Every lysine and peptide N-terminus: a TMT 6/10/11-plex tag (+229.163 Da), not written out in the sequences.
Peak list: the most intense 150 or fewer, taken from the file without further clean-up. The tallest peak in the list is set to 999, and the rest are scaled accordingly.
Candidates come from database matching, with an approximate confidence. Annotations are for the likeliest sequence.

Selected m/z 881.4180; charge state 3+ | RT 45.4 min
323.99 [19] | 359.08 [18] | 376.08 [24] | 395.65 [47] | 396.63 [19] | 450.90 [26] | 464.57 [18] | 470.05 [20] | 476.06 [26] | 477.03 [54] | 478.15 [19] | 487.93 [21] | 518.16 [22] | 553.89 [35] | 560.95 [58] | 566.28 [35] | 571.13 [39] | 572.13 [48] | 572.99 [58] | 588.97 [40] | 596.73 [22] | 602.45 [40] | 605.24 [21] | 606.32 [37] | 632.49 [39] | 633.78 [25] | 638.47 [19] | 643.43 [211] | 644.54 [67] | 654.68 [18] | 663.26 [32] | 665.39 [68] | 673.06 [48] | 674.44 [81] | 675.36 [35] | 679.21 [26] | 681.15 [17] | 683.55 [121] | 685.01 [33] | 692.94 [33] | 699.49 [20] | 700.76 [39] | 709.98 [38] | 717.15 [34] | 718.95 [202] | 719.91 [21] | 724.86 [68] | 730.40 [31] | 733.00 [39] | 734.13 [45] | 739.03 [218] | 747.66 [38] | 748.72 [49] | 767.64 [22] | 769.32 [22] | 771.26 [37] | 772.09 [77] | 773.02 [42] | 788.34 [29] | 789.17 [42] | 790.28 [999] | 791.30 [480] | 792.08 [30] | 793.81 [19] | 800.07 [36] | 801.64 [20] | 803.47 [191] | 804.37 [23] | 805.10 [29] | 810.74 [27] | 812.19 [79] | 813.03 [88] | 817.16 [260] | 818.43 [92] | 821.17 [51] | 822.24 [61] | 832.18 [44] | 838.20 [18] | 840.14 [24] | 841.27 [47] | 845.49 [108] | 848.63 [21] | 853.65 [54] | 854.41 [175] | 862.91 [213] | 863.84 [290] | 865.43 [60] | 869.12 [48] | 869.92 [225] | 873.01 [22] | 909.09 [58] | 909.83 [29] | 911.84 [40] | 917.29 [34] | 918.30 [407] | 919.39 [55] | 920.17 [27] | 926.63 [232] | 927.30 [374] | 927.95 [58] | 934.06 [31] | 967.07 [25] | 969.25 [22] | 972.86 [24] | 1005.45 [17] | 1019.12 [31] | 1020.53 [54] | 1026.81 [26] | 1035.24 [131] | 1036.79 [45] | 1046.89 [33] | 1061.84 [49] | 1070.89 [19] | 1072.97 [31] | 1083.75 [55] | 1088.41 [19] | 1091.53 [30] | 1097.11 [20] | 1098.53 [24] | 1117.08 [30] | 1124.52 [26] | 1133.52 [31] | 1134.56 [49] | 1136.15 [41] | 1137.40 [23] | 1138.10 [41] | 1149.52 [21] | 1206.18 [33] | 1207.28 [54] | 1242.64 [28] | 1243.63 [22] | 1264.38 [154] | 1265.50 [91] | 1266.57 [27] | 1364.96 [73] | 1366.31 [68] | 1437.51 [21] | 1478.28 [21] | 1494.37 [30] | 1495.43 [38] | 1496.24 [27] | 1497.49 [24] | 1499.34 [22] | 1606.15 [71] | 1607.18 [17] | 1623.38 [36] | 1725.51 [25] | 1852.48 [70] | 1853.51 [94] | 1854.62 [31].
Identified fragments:
  376.08 y1
  790.28 y5
  918.30 y6
  605.24 b3
  734.13 b4
  1035.24 b7
  1264.38 b9
  683.55 b10^2
  747.66 b11^2
  812.19 b12^2
  862.91 b13^2
  927.30 b14^2
  803.47 b12-H2O^2
  739.03 b11-H2O^2 or b11-NH3^2
  791.30 y5+i
  919.39 y6+i
  1265.50 b9+i
Likeliest peptide: M(ox)LDEEGDTQTEETQPSETK (confidence 0.99)
Precursor mass error: +0.1 ppm
Share of listed intensity explained: 37%
Bonds covered: 10 of 18
Source protein: Eukaryotic translation initiation factor 2 subunit 2 (EIF2S2, P20042)
Location: 24-42
Measured neutral mass: 2641.232 Da

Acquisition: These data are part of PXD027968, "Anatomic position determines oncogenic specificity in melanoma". Organism of origin: Homo sapiens. Sample conditions: strain: WM3918; material: melanoma cells; genotype: CRKL overexpression; extract: anti-V5 immunoprecipitation; multiplexed groups: V5-tagged CRKL bait (6 replicates) and untagged CRKL control (5 replicates). Digestion enzyme: trypsin. Instrument used: Orbitrap Fusion Lumos. Fragmentation used: CID. Expect fragment mass errors of up to 0.5 m/z.